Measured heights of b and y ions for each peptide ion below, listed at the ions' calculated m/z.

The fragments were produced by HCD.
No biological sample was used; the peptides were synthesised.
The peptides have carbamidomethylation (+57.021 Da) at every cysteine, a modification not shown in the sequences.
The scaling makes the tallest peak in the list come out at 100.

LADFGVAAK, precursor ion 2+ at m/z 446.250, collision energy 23
147.113	2	y1
185.128	36	b2
218.150	2	y2
289.187	5	y3
296.676	1	y6++
300.155	12	b3
354.190	1	y7++
388.255	2	y4
389.708	1	y8++
445.277	15	y5
447.224	1	b4
504.245	1	b5
592.345	17	y6
603.314	1	b6
674.351	1	b7
707.372	100	y7
745.388	1	b8
778.409	46	y8

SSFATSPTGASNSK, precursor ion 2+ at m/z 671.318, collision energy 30
147.113	5	y1
175.071	7	b2
234.145	4	y2
322.140	27	b3
348.188	4	y3
381.193	10	y8++
393.177	15	b4
424.709	2	y9++
435.220	12	y4
494.225	6	b5
506.257	3	y5
581.257	3	b6
664.326	6	y7
761.379	100	y8
848.411	59	y9
949.458	58	y10
1020.496	26	y11
1167.564	3	y12

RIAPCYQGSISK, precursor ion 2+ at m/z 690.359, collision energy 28
147.113	32	y1
234.145	100	y2
270.192	9	b2
341.230	83	b3
347.229	15	y3
434.261	8	y4
445.221	10	b7++
473.732	16	b8++
491.282	22	y5
517.248	14	b9++
573.790	3	b10++
598.313	11	b5
617.306	11	b11++
619.341	14	y6
761.376	28	b6
889.435	28	b7
946.456	15	b8
1033.488	44	b9
1039.488	50	y9
1110.525	9	y10
1146.572	72	b10
1223.609	4	y11
1233.604	30	b11

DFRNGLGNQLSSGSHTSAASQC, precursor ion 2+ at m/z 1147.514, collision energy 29
179.048	10	y1
307.107	15	y2
394.139	13	y3
419.204	12	b3
465.176	11	y4
623.245	15	y6
703.352	13	b6
724.293	13	y7
785.871	17	b15++
836.395	28	b16++
861.352	21	y8
874.417	13	b8
879.911	25	b17++
915.430	58	b18++
950.948	100	b19++
994.464	34	b20++
1002.475	14	b9
1005.405	11	y10
1016.467	11	y20++
1058.494	48	b21++
1090.001	66	y21++
1092.438	15	y11
1115.559	50	b10
1179.469	33	y12
1202.591	16	b11
1289.623	12	b12
1292.554	10	y13
1433.677	21	b14
1570.736	22	b15
1591.677	16	y16
1671.783	12	b16

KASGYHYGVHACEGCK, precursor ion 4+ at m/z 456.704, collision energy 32
147.113	47	y1
307.143	11	y2
364.165	47	y3
431.171	58	y7++
432.704	17	b8++
439.854	38	y11+++
493.208	32	y4
507.256	27	b5
509.216	58	y9++
513.215	31	y13+++
542.226	68	y14+++
565.905	100	y15+++
590.747	94	y10++
653.238	68	y5
659.277	45	y11++
724.275	63	y6
769.319	16	y13++

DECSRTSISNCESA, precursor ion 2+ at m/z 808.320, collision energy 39
177.087	87	y2
245.077	56	b2
306.130	4	y3
405.107	27	b3
418.664	6	b7++
466.160	10	y4
475.206	3	b8++
492.139	7	b4
518.722	3	b9++
575.743	4	b10++
648.241	53	b5
655.759	9	b11++
749.288	21	b6
836.320	100	b7
949.404	93	b8
1036.436	54	b9
1124.500	5	y10
1150.479	80	b10
1211.532	6	y11
1310.510	8	b11
1439.553	4	b12

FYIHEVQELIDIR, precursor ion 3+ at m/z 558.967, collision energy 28
175.119	6	y1
258.661	8	y4++
288.203	100	y2
311.139	10	b2
315.203	5	y5++
345.666	5	b5++
395.200	5	b6++
403.230	57	y3
424.223	1	b3
443.753	1	y7++
459.229	17	b7++
516.314	84	y4
523.751	25	b8++
561.282	5	b4
580.293	5	b9++
626.338	15	y10++
629.398	49	y5
682.880	21	y11++
690.325	21	b5
758.441	53	y6
764.412	13	y12++
789.393	34	b6
886.499	10	y7
917.452	19	b7
985.568	4	y8
1046.494	55	b8
1114.610	7	y9
1159.578	12	b9

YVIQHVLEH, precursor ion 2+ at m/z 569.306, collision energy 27
156.077	87	y1
263.139	100	b2
285.119	16	y2
317.669	7	y5++
376.223	14	b3
381.698	8	y6++
398.203	26	y3
427.250	1	b7++
438.240	100	y7++
487.775	33	y8++
491.771	1	b8++
497.272	24	y4
504.282	6	b4
634.331	71	y5
641.341	17	b5
740.409	22	b6
762.389	40	y6
853.493	15	b7
875.473	95	y7
974.542	6	y8
982.536	31	b8

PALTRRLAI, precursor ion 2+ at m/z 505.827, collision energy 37
132.102	16	y1
169.097	100	b2
203.139	15	y2
282.181	14	b3
348.219	50	b6++
365.240	9	y6++
404.761	9	b7++
421.782	9	y7++
440.280	31	b8++
457.301	17	y8++
472.324	16	y4
539.330	6	b5
628.425	3	y5
695.431	9	b6
729.473	8	y6
842.557	6	y7
879.552	4	b8
913.594	6	y8

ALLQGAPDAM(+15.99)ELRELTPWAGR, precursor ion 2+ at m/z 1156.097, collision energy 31
175.119	13	y1
185.128	9	b2
232.140	4	y2
298.213	7	b3
303.178	5	y3
426.271	6	b4
483.293	4	b5
554.330	9	b6
586.310	30	y5
599.838	15	y10++
664.359	6	y11++
687.357	9	y6
766.409	4	b8
773.396	100	y13++
800.441	14	y7
812.922	2	b15++
879.436	12	y15++
914.954	4	y16++
929.484	11	y8
943.465	5	y17++
1007.494	4	y18++
1085.585	2	y9
1198.669	12	y10
1382.710	2	b13
1511.752	2	b14
1545.784	2	y13
1725.884	4	b16

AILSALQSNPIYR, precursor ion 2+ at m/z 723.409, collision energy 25
175.119	13	y1
185.128	57	b2
298.213	29	b3
338.182	24	y2
385.245	22	b4
439.230	4	y7++
451.266	3	y3
456.282	42	b5
495.772	6	y8++
531.291	5	y9++
548.319	61	y4
569.366	25	b6
574.807	7	y10++
631.349	38	y11++
662.362	43	y5
687.891	1	y12++
697.424	13	b7
749.394	100	y6
784.456	11	b8
877.453	93	y7
898.499	5	b9
990.537	92	y8
1061.574	41	y9
1108.636	3	b11
1148.606	75	y10
1261.690	22	y11
1271.699	1	b12

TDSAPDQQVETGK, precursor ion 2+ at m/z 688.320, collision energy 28
147.113	1	y1
204.134	5	y2
217.082	19	b2
304.114	19	b3
305.182	7	y3
375.151	8	b4
434.225	7	y4
501.249	66	y9++
533.293	5	y5
536.767	8	y10++
580.283	3	y11++
661.352	3	y6
789.410	5	y7
843.348	1	b8
904.437	7	y8
942.416	1	b9
1001.490	100	y9
1072.527	7	y10
1159.559	12	y11

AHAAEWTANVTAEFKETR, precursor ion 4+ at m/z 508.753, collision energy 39
175.119	100	y1
209.103	60	b2
276.167	54	y2
280.140	47	b3
340.690	11	y5++
351.178	31	b4
405.209	40	y3
405.211	40	y6++
440.730	22	y7++
480.220	60	b5
491.254	61	y8++
533.304	32	y4
540.788	11	y9++
597.809	11	y10++
633.328	12	y11++
666.299	25	b6
680.373	56	y5
750.349	14	b14++
767.347	12	b7
809.415	44	y6
880.452	59	y7
981.500	82	y8

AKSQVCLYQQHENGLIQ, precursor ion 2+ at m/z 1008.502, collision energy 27
147.076	4	y1
200.139	4	b2
260.160	7	y2
514.298	16	b5
793.873	6	b13++
822.383	6	b14++
865.420	22	y14++
878.925	74	b15++
935.467	100	b16++
938.469	5	y8
950.476	7	b8
1066.528	7	y9
1229.591	9	y10
1502.706	8	y12